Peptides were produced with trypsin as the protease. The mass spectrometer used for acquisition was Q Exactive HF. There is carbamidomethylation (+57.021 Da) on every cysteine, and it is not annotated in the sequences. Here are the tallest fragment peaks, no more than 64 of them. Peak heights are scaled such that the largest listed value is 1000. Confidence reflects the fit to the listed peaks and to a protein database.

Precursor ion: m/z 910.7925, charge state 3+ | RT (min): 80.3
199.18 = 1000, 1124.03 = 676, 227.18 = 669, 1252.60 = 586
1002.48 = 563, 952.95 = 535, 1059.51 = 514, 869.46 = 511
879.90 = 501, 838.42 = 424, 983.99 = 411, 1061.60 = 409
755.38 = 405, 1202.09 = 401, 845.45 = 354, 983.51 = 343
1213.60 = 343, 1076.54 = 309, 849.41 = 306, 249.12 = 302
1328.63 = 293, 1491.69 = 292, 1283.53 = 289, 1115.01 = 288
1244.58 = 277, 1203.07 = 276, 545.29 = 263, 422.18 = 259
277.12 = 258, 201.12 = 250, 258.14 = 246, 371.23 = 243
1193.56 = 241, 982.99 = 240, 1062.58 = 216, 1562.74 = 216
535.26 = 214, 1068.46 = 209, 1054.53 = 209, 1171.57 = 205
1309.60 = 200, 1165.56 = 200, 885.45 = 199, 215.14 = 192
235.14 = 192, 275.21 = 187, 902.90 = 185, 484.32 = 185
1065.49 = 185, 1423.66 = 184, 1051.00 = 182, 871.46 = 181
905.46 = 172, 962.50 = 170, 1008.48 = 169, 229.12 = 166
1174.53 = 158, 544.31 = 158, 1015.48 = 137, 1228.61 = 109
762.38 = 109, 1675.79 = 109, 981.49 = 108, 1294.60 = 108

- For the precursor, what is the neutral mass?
  From (m/z − 1.00728) × 3 we get 2729.356 Da.

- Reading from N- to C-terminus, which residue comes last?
  Arginine, i.e. R.

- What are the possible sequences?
  LLTGVENVNDLAYDHNLSNILSCR
ID confidence: confident, 99%

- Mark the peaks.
  199.18 (a2), 1124.03 (y19 2+), 227.18 (b2), 1252.60 (y22 2+), 1002.48 (y17 2+), 952.95 (y16 2+), 1059.51 (y18 2+), 838.42 (y14 2+), 1202.09 (y21 2+), 1213.60 (y10), 1076.54 (y9), 849.41 (y7), 1328.63 (y11), 1491.69 (y12), 1115.01 (y19-H2O 2+), 422.18 (y3), 201.12 (int. LS), 258.14 (int. TGV), 371.23 (int. LTGV), 1193.56 (y21-NH3 2+), 1562.74 (y13), 535.26 (y4), 215.14 (int. LT), 484.32 (b5), 1051.00 (y18-NH3 2+), 962.50 (y8), 229.12 (int. VE), 762.38 (y6), 1675.79 (y14)

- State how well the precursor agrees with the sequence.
  Expected m/z 910.7887; deviation +4.2 ppm.

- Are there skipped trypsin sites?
  Zero missed sites.

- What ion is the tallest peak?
  The identity of the m/z 199.18 peak is a2: the first 2 residues (LL), charge 1+, minus CO.